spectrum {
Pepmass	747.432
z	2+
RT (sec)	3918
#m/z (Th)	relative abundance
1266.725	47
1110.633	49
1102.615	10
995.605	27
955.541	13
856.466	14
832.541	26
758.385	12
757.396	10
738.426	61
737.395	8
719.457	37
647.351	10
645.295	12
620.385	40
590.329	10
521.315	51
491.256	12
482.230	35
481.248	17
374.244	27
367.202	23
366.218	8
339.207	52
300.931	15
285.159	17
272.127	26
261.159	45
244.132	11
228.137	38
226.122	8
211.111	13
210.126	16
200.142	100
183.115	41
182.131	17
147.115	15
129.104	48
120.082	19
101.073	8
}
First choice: QVGVDYLVVFLNK
Probability correct: 0.99
Modifications: none; Calculated mass: 1492.8290 Da; Matched intensity: 85%; Bond coverage: 11 of 12; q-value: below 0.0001; Stretches of unproven order: Q1-V2
Peak assignments: 101.073 = a1, 120.082 = immonium F, 129.104 = y1-H2O, 147.115 = y1, 200.142 = a2, 210.126 = b2-H2O, 211.111 = b2-NH3, 228.137 = b2, 244.132 = y2-NH3, 261.159 = y2, 272.127 = int GVD, 285.159 = b3, 366.218 = b4-H2O, 367.202 = b4-NH3, 374.244 = y3, 481.248 = b5-H2O, 482.230 = b5-NH3, 491.256 = int VDYL, 521.315 = y4, 620.385 = y5, 645.295 = b6-NH3, 719.457 = y6, 738.426 = precursor-H2O^2, 757.396 = b7-H2O, 758.385 = b7-NH3, 832.541 = y7, 856.466 = b8-H2O, 955.541 = b9-H2O, 995.605 = y8, 1102.615 = b10-H2O, 1110.633 = y9, 1266.725 = y11

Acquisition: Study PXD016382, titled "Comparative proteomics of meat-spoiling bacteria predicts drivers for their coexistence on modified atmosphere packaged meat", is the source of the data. Recorded for this sample: material: bacterial cells; medium: meat simulation medium; time: exponential growth phase. Protease for the digest: trypsin. Instrument: Q Exactive HF-X, HCD.